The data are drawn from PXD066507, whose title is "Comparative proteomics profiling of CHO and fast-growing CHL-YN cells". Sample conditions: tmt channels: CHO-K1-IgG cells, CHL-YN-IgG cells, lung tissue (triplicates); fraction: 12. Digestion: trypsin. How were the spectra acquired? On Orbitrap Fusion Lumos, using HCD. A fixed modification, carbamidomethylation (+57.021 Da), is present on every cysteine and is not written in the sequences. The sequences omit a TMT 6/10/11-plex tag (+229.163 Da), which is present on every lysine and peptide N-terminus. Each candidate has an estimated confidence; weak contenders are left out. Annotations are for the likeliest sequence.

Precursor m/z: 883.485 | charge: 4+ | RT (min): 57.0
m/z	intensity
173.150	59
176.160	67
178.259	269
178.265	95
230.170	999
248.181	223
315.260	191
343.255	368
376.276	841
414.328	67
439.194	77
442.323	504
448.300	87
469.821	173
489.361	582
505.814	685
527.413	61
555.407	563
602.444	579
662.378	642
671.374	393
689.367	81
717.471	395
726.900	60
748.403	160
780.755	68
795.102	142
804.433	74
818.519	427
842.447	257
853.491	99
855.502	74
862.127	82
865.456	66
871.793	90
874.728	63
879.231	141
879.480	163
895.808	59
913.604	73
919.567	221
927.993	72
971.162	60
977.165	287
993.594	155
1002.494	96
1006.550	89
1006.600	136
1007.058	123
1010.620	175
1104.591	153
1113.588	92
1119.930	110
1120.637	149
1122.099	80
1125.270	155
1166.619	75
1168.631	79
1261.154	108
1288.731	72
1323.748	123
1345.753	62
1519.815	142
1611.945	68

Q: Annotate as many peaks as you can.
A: {"y(1) +K": 376.28, "y(2) +L": 489.36, "y(3) +L": 602.44, "y(4) +D": 717.47, "y(5) +T": 818.52, "y(6) +T": 919.57, "y(7) +S": 1006.60, "y(8) +N": 1120.64, "y(10) +PA": 1288.73, "y(11) +G": 1345.75, "y(13) +SS": 1519.82, "y(17)^2": 1104.59, "y(20)^2 +PTD": 1261.15, "b(1) +L": 343.26, "b(2) +V": 442.32, "b(3) +I": 555.41, "b(6)^2 +PSR": 448.30, "b(7) +D": 1010.62, "b(7)^2": 505.81, "b(10) +PTD": 1323.75, "b(10)^2": 662.38, "b(11)^2 +E": 726.90, "b(14)^2 +SKD": 1006.55, "b(14)^3": 671.37, "b(17)^2 +SSG": 1122.10, "b(17)^3": 748.40, "b(18)^3 +P": 780.76, "b(19)^3 +A": 804.43, "b(20)^3 +N": 842.45, "b(24)^3": 977.17, "b(7)-17": 993.59, "b(17)-17^2": 1113.59, "a(1)": 315.26, "a(2)": 414.33, "a(3)": 527.41, "prec-17^4": 879.23, "int(DESK)": 689.37, "cleaved tag": 230.17, "prec-17^4+i": 879.48, "b(14)^2+i": 1007.06}

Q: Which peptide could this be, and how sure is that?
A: LVIPSRDPTDESKDSSGPANSTTDLLK (prob. 99%)

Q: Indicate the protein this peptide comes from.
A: Tensin-1 (A0A8C2MKQ4), residues 1721 to 1747 (shared; other genes: 5).

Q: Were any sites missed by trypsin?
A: Yes: after R6 and K13 (2 in all).

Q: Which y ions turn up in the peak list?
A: y1, y2, y3, y4, y5, y6, y7, y8, y10, y11, y13, y17 and y20.